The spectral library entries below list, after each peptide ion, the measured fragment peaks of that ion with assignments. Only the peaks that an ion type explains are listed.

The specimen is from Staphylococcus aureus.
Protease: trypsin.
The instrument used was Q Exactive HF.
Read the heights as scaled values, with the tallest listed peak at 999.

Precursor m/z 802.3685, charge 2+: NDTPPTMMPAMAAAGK
129.102 : 554 <y1-H2O>
130.086 : 189 <y1-NH3>
147.113 : 396 <y1>
186.124 : 156 <y2-H2O>
204.134 : 518 <y2>
213.050 : 190 <b2-NH3>
230.077 : 562 <b2>
275.171 : 333 <y3>
278.150 : 152 <internal TPP-H2O>
296.160 : 208 <internal TPP>
312.138 : 177 <internal PTM-H2O>
313.115 : 144 <b3-H2O>
330.148 : 176 <internal PTM>
331.125 : 160 <b3>
346.209 : 227 <y4>
371.174 : 172 <internal PAMA>
417.244 : 166 <y5>
427.201 : 173 <internal PPTM>
442.211 : 161 <internal PAMAA>
513.249 : 217 <internal PAMAAA>
548.288 : 155 <y6>
558.242 : 369 <internal PPTMM>
637.309 : 724 <y13++>
716.376 : 999 <y8>
847.417 : 291 <y9>
978.454 : 196 <y10>
1079.503 : 243 <y11>
1176.557 : 284 <y12>
1273.611 : 243 <y13>
Confidence in the match: firm

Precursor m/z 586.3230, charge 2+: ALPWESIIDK
84.045 : 49 <Imm-E-H2O>
84.081 : 201 <Imm-K-NH3>
86.097 : 999 <Imm-L/I>
102.055 : 41 <Imm-E>
129.102 : 260 <y1-H2O>
130.086 : 186 <y1-NH3>
147.113 : 315 <y1>
157.134 : 487 <a2>
159.092 : 199 <Imm-W>
173.128 : 60 <internal SI-CO>
183.149 : 57 <internal LP-CO>
185.129 : 86 <b2>
201.123 : 75 <internal SI>
211.144 : 41 <internal LP>
229.119 : 54 <internal ID>
244.129 : 77 <y2-H2O>
256.144 : 346 <internal PW-CO>
262.140 : 320 <y2>
284.139 : 340 <internal PW>
312.156 : 106 <internal ESI-H2O>
316.130 : 61 <internal WE>
330.166 : 95 <internal ESI>
375.224 : 204 <y3>
385.151 : 46 <internal WES-H2O>
403.161 : 75 <internal WES>
413.182 : 209 <internal PWE>
488.308 : 62 <y4>
494.261 : 139 <y8++>
500.214 : 150 <internal PWES>
575.340 : 149 <y5>
613.299 : 55 <internal PWESI>
686.373 : 65 <y6-H2O>
704.382 : 282 <y6>
890.462 : 268 <y7>
987.518 : 57 <y8>
Confidence in the match: firm

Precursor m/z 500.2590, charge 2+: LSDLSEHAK
84.081 : 53 <Imm-K-NH3>
86.097 : 999 <Imm-L/I>
88.040 : 22 <Imm-D>
110.072 : 214 <Imm-H>
129.102 : 56 <y1-H2O>
130.087 : 34 <y1-NH3>
147.113 : 47 <y1>
173.129 : 209 <a2>
175.072 : 22 <internal SD-CO>
181.108 : 16 <internal HA-CO>
183.113 : 36 <b2-H2O>
201.124 : 151 <b2>
203.066 : 21 <internal SD>
209.104 : 104 <internal HA>
218.150 : 46 <y2>
229.118 : 16 <internal DL>
249.099 : 17 <internal EH-H2O>
267.109 : 37 <internal EH>
298.140 : 79 <b3-H2O>
316.151 : 73 <b3>
336.130 : 24 <internal SEH-H2O>
337.198 : 20 <y3-H2O>
338.147 : 21 <internal EHA>
342.688 : 15 <y6++>
354.141 : 61 <internal SEH>
355.209 : 173 <y3>
425.178 : 39 <internal SEHA>
466.242 : 17 <y4-H2O>
467.225 : 19 <y4-NH3>
484.253 : 40 <y4>
554.257 : 31 <y5-NH3>
571.284 : 146 <y5>
684.368 : 82 <y6>
799.395 : 80 <y7>
886.427 : 89 <y8>
Confidence in the match: firm

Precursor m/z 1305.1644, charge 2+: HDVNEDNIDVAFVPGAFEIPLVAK
183.149 : 174 <internal IP-CO>
201.123 : 131 <y2-NH3>
211.144 : 373 <internal IP>
218.150 : 179 <y2>
226.119 : 141 <internal PGA>
229.118 : 157 <internal ID>
253.093 : 282 <b2>
310.212 : 278 <internal PLV>
317.218 : 192 <y3>
334.151 : 128 <b3-H2O>
352.161 : 131 <b3>
373.188 : 114 <internal PGAF>
381.249 : 151 <internal PLVA>
466.205 : 86 <b4>
502.229 : 410 <internal PGAFE>
527.355 : 999 <y5>
595.247 : 138 <b5>
615.314 : 384 <internal PGAFEI>
640.440 : 99 <y6>
710.273 : 159 <b6>
824.318 : 219 <b7>
909.407 : 101 <a8>
937.401 : 216 <b8>
1035.408 : 97 <b9-NH3>
1052.427 : 350 <b9>
1120.584 : 80 <y21-H2O++>
1134.475 : 83 <b10-NH3>
1141.661 : 485 <y11>
1151.492 : 264 <b10>
1222.531 : 368 <b11>
1352.582 : 85 <b12-NH3>
1369.603 : 383 <b12>
1451.644 : 128 <b13-NH3>
1468.672 : 537 <b13>
Confidence in the match: firm

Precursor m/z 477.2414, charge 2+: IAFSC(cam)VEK
72.081 : 74 <Imm-V>
84.045 : 31 <Imm-E-H2O>
84.081 : 77 <Imm-K-NH3>
86.097 : 999 <Imm-L/I>
102.055 : 18 <Imm-E>
120.081 : 203 <Imm-F>
129.102 : 149 <y1-H2O>
130.086 : 40 <y1-NH3>
133.043 : 55 <Imm-C(cam)>
147.113 : 70 <y1>
157.134 : 318 <a2>
185.129 : 127 <b2>
191.118 : 24 <internal AF-CO>
201.124 : 19 <internal VE-CO>
207.113 : 17 <internal FS-CO>
219.113 : 26 <internal AF>
229.118 : 17 <internal VE>
232.112 : 28 <internal C(cam)V-CO>
235.108 : 17 <internal FS>
248.070 : 43 <internal SC(cam)>
258.145 : 55 <y2-H2O>
260.106 : 25 <internal C(cam)V>
276.155 : 47 <y2>
347.138 : 20 <internal SC(cam)V>
375.224 : 36 <y3>
377.128 : 55 <internal FSC(cam)-H2O>
395.138 : 34 <internal FSC(cam)>
535.252 : 32 <y4>
622.287 : 54 <y5>
769.355 : 39 <y6>
840.394 : 27 <y7>
Confidence in the match: firm